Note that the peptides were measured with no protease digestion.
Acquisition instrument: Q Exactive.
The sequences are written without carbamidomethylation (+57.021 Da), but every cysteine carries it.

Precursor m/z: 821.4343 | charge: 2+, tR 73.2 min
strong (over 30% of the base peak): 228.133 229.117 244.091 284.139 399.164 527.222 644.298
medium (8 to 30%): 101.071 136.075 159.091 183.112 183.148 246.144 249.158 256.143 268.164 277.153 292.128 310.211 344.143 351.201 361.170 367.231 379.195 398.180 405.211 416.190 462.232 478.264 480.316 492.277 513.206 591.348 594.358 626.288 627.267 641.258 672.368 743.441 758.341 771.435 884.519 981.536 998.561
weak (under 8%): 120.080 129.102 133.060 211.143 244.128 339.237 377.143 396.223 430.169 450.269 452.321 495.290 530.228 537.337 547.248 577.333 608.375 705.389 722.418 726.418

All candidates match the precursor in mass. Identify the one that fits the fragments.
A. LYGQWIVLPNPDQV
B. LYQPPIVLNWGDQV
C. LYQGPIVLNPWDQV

LYQGPIVLNPWDQV, option C.

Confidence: 0.99
Peak identities: 101.071 = immonium Q, 136.075 = immonium Y, 159.091 = immonium W, 183.148 = internal PI-CO, 211.143 = internal PI, 228.133 = y2-H2O, 229.117 = y2-NH3, 244.091 = internal DQ, 246.144 = y2, 249.158 = a2, 256.143 = internal PW-CO, 268.164 = internal GPI, 277.153 = b2, 284.139 = internal PW, 292.128 = internal YQ, 310.211 = internal PIV, 344.143 = y3-NH3, 361.170 = y3, 367.231 = internal GPIV, 396.223 = internal QGPI, 398.180 = internal NPW, 399.164 = internal PWD, 405.211 = b3, 430.169 = internal WDQ, 462.232 = b4, 513.206 = internal NPWD, 527.222 = internal PWDQ, 537.337 = internal PIVLN, 547.248 = y4, 626.288 = y5-H2O, 644.298 = y5, 672.368 = b6, 743.441 = a7, 758.341 = y6, 771.435 = b7, 884.519 = b8, 981.536 = b9-NH3, 998.561 = b9